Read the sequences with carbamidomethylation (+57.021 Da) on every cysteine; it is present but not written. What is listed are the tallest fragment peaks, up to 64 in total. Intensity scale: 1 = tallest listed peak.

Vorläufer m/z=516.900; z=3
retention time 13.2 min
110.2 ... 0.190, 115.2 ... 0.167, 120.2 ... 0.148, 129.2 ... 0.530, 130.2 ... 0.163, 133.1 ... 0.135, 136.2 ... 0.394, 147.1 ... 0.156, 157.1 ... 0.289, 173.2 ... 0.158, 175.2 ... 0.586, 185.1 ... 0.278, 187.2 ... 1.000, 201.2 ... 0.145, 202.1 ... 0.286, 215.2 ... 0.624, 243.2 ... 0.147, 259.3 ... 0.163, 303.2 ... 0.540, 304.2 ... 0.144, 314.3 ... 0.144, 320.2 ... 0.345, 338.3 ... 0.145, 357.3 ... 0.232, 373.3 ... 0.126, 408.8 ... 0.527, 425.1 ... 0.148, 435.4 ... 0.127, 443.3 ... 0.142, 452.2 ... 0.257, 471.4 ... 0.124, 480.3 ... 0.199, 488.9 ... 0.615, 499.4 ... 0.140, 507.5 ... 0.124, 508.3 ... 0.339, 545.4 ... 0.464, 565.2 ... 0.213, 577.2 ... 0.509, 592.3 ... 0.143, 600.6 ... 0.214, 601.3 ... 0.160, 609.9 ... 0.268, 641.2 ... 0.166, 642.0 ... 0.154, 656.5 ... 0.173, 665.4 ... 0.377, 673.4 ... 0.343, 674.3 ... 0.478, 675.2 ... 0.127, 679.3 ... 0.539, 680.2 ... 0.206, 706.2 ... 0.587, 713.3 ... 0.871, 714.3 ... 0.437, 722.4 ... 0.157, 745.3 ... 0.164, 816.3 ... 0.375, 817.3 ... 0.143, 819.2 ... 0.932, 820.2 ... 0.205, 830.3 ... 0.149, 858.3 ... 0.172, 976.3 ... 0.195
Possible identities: {"SNEELCHNLNYR": "near certain, 99%"}
Mods: only the fixed ones
Formula: C63H97N21O23S
Backbone bonds with an ion: 10 of 11
Annotation: 488.9 y7²⁺; 175.2 y1; 303.2 a3; 679.3 y5; 408.8 y6²⁺; 674.3 y10²⁺; 545.4 y8²⁺; 136.2 immonium Y; 816.3 y6; 320.2 y2-H2O; 157.1 y1-H2O; 202.1 b2; 185.1 b2-NH3; 609.9 y9²⁺; 452.2 y3; 565.2 y4; 680.2 y5 M+1; 976.3 y7; 110.2 immonium H; 338.3 y2; 817.3 y6 M+1

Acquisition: Organisms in this study: Drosophila melanogaster and Homo sapiens. Sample conditions: strain: S2. The proteins had been digested by trypsin. The instrument was Orbitrap Fusion. The fragment scans are low resolution (about ±0.5 m/z).